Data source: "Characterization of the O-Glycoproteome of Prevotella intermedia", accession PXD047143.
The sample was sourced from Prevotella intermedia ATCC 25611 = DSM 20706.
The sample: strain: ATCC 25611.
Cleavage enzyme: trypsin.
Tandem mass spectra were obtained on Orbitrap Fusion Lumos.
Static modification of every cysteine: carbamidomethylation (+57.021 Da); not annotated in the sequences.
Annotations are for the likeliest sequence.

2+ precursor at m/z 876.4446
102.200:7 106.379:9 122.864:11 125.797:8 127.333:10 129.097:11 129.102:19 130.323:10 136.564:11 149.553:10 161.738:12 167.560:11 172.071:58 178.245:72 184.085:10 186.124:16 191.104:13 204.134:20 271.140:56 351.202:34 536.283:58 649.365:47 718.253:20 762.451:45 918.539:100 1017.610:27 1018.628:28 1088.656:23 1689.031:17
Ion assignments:
204.134,y2 +GK
351.202,y3 +F
536.283,y6 +GGA
649.365,y7 +I
762.451,y8 +I
918.539,y10 +GV
1017.610,y11 +V
1088.656,y12 +A
172.071,b2 +GN
271.140,b3 +V
129.102,y1-H2O
186.124,y2-H2O
718.253,b7-NH3
Best hit: GNVMDM[+15.9949]AVGVIIGGAFGK
Est. probability: 80%
Next best: GNVM[+15.9949]DMAVGVIIGGAFGK (20%)
From protein: Large-conductance mechanosensitive channel (mscL, A0A2M8TTU9); Taxon: Prevotella intermedia; Neutral mass: 1750.875 Da